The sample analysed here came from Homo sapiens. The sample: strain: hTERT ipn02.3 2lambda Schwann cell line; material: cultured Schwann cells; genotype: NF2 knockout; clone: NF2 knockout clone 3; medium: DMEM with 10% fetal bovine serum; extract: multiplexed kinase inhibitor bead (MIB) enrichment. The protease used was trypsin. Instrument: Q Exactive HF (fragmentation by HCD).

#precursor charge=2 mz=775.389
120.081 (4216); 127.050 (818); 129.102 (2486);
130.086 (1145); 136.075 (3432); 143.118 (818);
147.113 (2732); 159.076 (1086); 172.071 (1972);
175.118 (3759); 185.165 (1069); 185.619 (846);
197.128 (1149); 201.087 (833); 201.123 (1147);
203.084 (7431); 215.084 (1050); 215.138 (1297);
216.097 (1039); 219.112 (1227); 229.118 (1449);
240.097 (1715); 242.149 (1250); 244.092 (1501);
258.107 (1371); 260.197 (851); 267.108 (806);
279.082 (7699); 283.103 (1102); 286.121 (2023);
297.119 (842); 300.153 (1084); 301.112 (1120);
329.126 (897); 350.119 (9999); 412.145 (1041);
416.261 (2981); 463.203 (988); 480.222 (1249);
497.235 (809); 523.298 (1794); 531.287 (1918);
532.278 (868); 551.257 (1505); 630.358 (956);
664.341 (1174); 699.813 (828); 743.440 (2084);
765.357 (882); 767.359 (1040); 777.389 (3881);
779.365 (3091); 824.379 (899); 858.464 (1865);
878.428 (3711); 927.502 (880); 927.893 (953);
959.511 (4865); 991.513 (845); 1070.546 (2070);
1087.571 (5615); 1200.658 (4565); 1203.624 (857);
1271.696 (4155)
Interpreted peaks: 175.12 (y_1) | 416.26 (y_3) | 531.29 (y_4) | 630.36 (y_5) | 743.44 (y_6) | 858.46 (y_7) | 959.51 (y_8) | 1087.57 (y_9) | 1200.66 (y_10) | 1271.70 (y_11) | 279.08 (b_2) | 350.12 (b_3) | 463.20 (b_4) | 1070.55 (y_9-NH3) | 215.08 (b_2-CH4SO) | 286.12 (b_3-CH4SO) | 201.12 (int. DI-CO) | 229.12 (int. DI) | 242.15 (int. LQ)
Matches: {"MM[Oxidation]ALQTDIVDLQR": "low", "M[Oxidation]MALQTDIVDLQR": "low"}
Localization is not certain.
Protein: Inhibitor of nuclear factor kappa-B kinase subunit beta (IKBKB, O14920)
Species: Homo sapiens
Observed mass: 1548.763 Da